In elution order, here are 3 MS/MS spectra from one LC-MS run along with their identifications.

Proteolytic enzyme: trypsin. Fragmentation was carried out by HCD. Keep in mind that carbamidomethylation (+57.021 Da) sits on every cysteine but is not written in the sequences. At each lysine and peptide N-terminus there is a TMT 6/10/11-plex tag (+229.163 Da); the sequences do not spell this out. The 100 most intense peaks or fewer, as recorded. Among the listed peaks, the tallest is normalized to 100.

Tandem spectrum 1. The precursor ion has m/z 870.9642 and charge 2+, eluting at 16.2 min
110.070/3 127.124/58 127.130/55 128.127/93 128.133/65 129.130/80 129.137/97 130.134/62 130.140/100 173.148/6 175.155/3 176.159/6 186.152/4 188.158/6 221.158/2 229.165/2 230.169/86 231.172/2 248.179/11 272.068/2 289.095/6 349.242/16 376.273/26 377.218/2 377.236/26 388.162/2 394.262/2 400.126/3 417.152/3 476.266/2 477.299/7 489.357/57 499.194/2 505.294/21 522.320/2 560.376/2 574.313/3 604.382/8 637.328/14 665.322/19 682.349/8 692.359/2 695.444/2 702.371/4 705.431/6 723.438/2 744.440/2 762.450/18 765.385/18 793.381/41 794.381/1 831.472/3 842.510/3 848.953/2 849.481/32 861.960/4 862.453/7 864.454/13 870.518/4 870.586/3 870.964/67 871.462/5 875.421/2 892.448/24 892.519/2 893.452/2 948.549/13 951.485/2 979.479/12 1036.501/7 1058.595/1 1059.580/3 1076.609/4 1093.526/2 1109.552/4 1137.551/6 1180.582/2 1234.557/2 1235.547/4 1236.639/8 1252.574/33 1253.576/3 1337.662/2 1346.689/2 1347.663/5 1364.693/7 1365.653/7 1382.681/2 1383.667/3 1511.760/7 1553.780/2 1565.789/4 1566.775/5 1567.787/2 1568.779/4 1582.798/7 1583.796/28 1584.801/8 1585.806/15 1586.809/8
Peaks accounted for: tag reporter at 127.124 | tag reporter at 127.130 | tag reporter at 128.127 | tag reporter at 128.133 | tag reporter at 129.130 | tag reporter at 129.137 | tag reporter at 130.134 | tag reporter at 130.140 | tag ion at 230.169 | tag ion isotope at 231.172 | internal QC at 289.095 | a1 at 349.242 | y1 at 376.273 | b1 at 377.236 | internal CQV at 388.162 | internal QCQ at 417.152 | a2 at 477.299 | y2 at 489.357 | b2 at 505.294 | y3 at 604.382 | a3 at 637.328 | b3 at 665.322 | y4 at 705.431 | y5-18 at 744.440 | y5 at 762.450 | a4 at 765.385 | b4 at 793.381 | b4 isotope at 794.381 | y6-18 at 831.472 | y6 at 849.481 | prec-18^2 at 861.960 | prec-17^2 at 862.453 | a5 at 864.454 | prec^2 at 870.964 | prec^2 isotope at 871.462 | b5-17 at 875.421 | b5 at 892.448 | b5 isotope at 893.452 | y7 at 948.549 | a6 at 951.485 | b6 at 979.479 | b7 at 1036.501 | y8-18 at 1058.595 | y8-17 at 1059.580 | y8 at 1076.609 | a8 at 1109.552 | b8 at 1137.551 | b9-18 at 1234.557 | b9-17 at 1235.547 | y9 at 1236.639 | b9 at 1252.574 | b9 isotope at 1253.576 | a10 at 1337.662 | y10-18 at 1346.689 | y10 at 1364.693 | b10 at 1365.653
Suggested sequence: FQCQVSGTDLK (prob. 0.99)
Calculated mass: 1739.9282 Da | Measured neutral mass: 1739.914 Da | Order not shown by the fragments: none

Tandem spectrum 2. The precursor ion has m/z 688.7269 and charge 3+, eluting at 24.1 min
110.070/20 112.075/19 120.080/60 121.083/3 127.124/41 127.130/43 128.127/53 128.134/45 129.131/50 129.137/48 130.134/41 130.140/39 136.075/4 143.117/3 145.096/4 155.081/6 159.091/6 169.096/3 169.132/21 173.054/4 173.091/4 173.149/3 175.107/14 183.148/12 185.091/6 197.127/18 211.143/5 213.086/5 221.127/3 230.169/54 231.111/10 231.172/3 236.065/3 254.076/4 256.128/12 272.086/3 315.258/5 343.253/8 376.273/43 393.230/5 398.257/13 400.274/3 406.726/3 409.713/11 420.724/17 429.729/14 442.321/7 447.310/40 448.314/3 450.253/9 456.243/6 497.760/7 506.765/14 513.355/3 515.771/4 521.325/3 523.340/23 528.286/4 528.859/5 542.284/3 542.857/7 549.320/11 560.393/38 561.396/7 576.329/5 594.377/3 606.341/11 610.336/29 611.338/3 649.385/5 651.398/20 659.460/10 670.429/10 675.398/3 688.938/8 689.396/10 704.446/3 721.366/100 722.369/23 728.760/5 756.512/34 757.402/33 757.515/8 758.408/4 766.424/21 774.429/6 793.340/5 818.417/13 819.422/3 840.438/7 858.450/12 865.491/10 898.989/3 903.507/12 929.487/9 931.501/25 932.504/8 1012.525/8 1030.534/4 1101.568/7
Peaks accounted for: immonium F at 120.080 | immonium F isotope at 121.083 | tag reporter at 127.124 | tag reporter at 127.130 | tag reporter at 128.127 | tag reporter at 128.134 | tag reporter at 129.131 | tag reporter at 129.137 | tag reporter at 130.134 | tag reporter at 130.140 | immonium Y at 136.075 | tag ion at 230.169 | tag ion isotope at 231.172 | y1 at 376.273 | b1 at 393.230 | y2 at 447.310 | y2 isotope at 448.314 | b2 at 450.253 | a3 at 521.325 | b3 at 549.320 | y3 at 560.393 | y3 isotope at 561.396 | b4 at 606.341 | y4 at 659.460 | b5 at 721.366 | b5 isotope at 722.369 | y5 at 756.512 | y5 isotope at 757.515 | b6 at 818.417 | b6 isotope at 819.422 | a7 at 903.507 | b7 at 931.501 | b7 isotope at 932.504
Suggested sequence: YGVGDPIFTEPVIAK (prob. 0.99)
Calculated mass: 2063.1709 Da | Measured neutral mass: 2063.159 Da | Order not shown by the fragments: F8-E10

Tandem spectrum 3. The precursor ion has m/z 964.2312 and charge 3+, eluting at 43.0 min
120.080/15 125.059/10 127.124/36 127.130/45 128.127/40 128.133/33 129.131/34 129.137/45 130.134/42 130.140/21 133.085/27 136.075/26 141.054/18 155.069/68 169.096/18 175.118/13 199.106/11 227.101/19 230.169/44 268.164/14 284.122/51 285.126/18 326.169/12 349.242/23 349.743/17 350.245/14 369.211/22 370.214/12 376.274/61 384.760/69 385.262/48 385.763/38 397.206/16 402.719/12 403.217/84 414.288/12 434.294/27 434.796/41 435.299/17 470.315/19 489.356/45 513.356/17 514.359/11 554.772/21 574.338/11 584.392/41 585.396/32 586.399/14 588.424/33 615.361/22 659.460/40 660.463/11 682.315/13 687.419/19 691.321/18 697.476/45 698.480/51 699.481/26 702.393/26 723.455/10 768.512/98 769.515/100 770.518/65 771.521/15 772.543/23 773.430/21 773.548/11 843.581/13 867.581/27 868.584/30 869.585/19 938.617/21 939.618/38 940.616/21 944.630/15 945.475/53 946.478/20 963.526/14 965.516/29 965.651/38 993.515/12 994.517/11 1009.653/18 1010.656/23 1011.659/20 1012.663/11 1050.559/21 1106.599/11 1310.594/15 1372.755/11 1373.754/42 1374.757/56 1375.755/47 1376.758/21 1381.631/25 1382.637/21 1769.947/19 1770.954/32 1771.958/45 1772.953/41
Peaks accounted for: tag reporter at 127.124 | tag reporter at 127.130 | tag reporter at 128.127 | tag reporter at 128.133 | tag reporter at 129.131 | tag reporter at 129.137 | tag reporter at 130.134 | tag reporter at 130.140 | y1 at 175.118 | tag ion at 230.169 | b2 at 414.288 | b3 at 513.356 | b3 isotope at 514.359 | b4 at 584.392 | b4 isotope at 585.396 | b4 2nd isotope at 586.399 | b5 at 697.476 | b6 at 768.512 | b7 at 867.581 | b7 isotope at 868.584 | b7 2nd isotope at 869.585 | b8 at 938.617 | b9 at 1009.653 | y13 at 1372.755
Suggested sequence: IAVALAVAAIPEGLPAVITTCLALGTR (prob. 0.90)
Calculated mass: 2889.6928 Da | Measured neutral mass: 2889.672 Da | Order not shown by the fragments: I1-A2, I10-L14, P15-T26